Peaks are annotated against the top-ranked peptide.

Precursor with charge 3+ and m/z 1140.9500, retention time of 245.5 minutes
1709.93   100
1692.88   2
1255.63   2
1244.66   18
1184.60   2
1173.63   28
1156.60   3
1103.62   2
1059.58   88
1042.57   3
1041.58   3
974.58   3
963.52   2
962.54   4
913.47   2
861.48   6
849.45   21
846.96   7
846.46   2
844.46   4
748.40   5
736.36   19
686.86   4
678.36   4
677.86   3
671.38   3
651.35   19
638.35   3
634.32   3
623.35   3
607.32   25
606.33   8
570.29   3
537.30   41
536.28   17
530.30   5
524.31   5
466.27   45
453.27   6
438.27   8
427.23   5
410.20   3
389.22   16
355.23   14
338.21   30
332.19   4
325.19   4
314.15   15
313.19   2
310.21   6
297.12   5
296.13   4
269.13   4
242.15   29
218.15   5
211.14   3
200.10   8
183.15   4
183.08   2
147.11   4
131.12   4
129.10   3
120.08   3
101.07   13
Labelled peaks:
147.11: y1
218.15: y2
332.19: y3
389.22: y4
536.28: y5
607.32: y6
736.36: y7
849.45: y8
962.54: y9
1059.58: y10
530.30: y10^2
1173.63: y11
1244.66: y12
686.86: y13^2
129.10: y1-H2O
1041.58: y10-H2O
1156.60: y11-NH3
677.86: y13-H2O^2
1709.93: y16-NH3
183.15: int PI-CO
200.10: int QA
211.14: int PI
242.15: int QL
313.19: int LQA
314.15: int QAN
325.19: int NPI
355.23: int QLL
427.23: int LQAN
438.27: int NPIL
453.27: int PILE
524.31: int PILEA
671.38: int PILEAF
101.07: immonium Q
120.08: immonium F
678.36: y13-H2O^2 isotope
1042.57: y10-H2O isotope
ID: [Acetyl]-HKGKKDTSITGELEKQLLQANPILEAFGNAK
Est. probability: 0.90
Lower-ranked matches: none
Modified residues: acetylation on the N-terminus
Elemental formula: C151H250N42O48
Precursor error: -3.8 ppm
Share of listed intensity explained: 69%
Backbone bonds with an ion: 13 of 30
Taxon: Homo sapiens
Measured neutral mass: 3419.828 Da

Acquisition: Biological source: Homo sapiens. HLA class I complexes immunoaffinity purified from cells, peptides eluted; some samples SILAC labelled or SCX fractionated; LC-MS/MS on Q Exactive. Sample details: material: cells; extract: HLA class I bound peptides (immunoprecipitation); fraction: SCX fraction 1. Tandem mass spectra were obtained by HCD.